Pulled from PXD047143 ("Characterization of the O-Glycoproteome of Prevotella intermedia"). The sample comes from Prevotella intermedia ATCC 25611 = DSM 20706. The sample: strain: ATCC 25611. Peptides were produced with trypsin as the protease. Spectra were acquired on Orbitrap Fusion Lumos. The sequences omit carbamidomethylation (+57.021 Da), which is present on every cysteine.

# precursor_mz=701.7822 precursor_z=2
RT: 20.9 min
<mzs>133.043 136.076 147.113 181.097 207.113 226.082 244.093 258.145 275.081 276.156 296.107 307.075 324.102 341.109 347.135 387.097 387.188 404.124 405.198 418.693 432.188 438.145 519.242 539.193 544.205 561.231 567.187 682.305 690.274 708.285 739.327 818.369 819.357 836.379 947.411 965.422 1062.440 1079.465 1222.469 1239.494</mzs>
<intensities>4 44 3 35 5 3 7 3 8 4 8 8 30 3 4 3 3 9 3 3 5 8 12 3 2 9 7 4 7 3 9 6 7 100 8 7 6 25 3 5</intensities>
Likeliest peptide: YCNEPGYNEEK, 99%
Theoretical neutral mass: 1401.5507 Da; Error: -0.6 ppm; Backbone bonds with an ion: 10 of 10; Precursor neutral mass: 1401.550 Da; Order not fixed by the main ion series: none
Fragment assignments: y1 +K 147.113; y2 +E 276.156; y3 +E 405.198; y4 +N 519.242; y5 +Y 682.305; y6 +G 739.327; y7 +P 836.379; y7^2 418.693; y8 +E 965.422; y9 +N 1079.465; y10 +C 1239.494; b2 +YC 324.102; b3 +N 438.145; b4 +E 567.187; y2-H2O 258.145; y3-H2O 387.188; y7-H2O 818.369; y7-NH3 819.357; y8-H2O 947.411; y9-NH3 1062.440; y10-NH3 1222.469; a2 296.107; a4 539.193; internal NE-H2O 226.082; internal NE 244.093; internal CN 275.081; internal CNE 404.124; internal PGYN 432.188; internal PGYNE 561.231; internal PGYNEE 690.274; imm(C(cam)) 133.043; imm(Y) 136.076